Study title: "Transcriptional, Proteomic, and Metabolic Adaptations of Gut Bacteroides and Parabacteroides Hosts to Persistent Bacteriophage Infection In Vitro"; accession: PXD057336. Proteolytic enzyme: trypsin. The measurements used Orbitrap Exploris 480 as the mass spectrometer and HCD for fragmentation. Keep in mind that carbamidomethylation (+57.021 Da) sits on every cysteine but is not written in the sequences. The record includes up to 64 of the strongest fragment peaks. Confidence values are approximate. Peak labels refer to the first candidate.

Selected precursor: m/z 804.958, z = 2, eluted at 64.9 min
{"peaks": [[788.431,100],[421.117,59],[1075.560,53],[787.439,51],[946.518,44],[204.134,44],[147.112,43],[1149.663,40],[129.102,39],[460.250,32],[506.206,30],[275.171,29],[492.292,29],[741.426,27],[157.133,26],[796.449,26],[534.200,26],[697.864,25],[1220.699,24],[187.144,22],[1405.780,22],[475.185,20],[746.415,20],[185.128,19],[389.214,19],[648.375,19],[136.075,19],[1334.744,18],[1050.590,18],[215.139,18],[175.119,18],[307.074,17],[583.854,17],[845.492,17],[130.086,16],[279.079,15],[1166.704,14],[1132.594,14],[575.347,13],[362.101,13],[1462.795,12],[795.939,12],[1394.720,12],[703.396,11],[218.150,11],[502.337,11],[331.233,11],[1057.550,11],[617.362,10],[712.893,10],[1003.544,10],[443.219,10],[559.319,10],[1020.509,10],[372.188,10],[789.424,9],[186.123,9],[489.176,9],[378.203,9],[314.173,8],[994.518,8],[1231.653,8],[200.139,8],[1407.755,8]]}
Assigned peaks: y1-H2O 129.102, y1-NH3 130.086, y1 147.112, a2 157.133, b2 185.128, y2-H2O 186.123, y2 204.134, y3 275.171, b3 314.173, y4-NH3 372.188, y4 389.214, b4 443.219, y5 460.250, y6 559.319, y11-NH3 2+ 575.347, y11 2+ 583.854, y12 2+ 648.375, b13 2+ 703.396, y13 2+ 712.893, parent-H2O 2+ 795.939, parent-NH3 2+ 796.449, b9 1050.590, b10 1149.663, y11 1166.704, b11 1220.699, b12 1334.744, b13 1405.780, y13-NH3 1407.755, b14 1462.795
Candidates, best first:
- AIEEPLRQIVANAGK, 0.99
Chemical formula: C70H121N21O22
Calculated monoisotopic mass: 1607.8995 Da
Bonds covered: 9 of 14
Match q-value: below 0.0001
Neutral mass: 1607.901 Da